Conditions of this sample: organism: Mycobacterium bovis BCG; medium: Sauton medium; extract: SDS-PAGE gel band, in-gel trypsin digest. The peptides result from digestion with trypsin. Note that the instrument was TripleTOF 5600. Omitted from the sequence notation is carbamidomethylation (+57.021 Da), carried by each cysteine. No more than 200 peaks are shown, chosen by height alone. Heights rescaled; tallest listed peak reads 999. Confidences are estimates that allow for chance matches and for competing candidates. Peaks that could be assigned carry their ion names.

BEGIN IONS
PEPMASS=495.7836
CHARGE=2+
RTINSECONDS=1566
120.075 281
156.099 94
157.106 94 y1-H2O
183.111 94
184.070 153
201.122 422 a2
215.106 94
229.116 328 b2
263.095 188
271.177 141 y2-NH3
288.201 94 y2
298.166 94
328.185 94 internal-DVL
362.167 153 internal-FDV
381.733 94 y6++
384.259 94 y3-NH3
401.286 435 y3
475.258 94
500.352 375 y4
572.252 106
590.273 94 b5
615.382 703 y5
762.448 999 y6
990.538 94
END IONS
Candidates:
1. DLFDVLIR	99%
Modifications: none; Formula: C46H75N11O13; Explained intensity: 76%